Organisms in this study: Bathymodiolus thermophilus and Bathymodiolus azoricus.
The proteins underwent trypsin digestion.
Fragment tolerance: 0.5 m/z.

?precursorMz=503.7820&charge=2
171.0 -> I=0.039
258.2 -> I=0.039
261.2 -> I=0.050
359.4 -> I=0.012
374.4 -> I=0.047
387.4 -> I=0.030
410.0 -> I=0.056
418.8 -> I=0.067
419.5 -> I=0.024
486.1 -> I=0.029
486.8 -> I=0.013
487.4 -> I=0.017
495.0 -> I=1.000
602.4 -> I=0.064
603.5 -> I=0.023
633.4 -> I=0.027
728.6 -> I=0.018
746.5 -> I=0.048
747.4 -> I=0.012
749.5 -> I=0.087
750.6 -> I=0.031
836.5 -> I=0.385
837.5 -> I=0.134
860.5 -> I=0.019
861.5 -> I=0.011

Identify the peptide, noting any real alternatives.
GLSFDLINK (confidence 0.99)

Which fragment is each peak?
  171.0 b2
  258.2 b3
  261.2 y2
  374.4 y3
  387.4 b4-H2O
  418.8 y7 2+
  487.4 y4
  495.0 precursor-H2O 2+
  602.4 y5
  603.5 y5 iso1
  633.4 b6
  728.6 b7-H2O
  746.5 b7
  747.4 b7 iso1
  749.5 y6
  750.6 y6 iso1
  836.5 y7
  837.5 y7 iso1
  860.5 b8
  861.5 b8 iso1

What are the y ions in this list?
y2, y3, y4, y5, y6 and y7.

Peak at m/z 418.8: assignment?
m/z 418.8, ion y7 2+, the last 7 residues (SFDLINK), charge 2+.

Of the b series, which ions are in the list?
b2, b3, b6, b7 and b8.

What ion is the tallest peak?
That peak, m/z 495.0, is precursor-H2O 2+: the whole peptide after loss of water.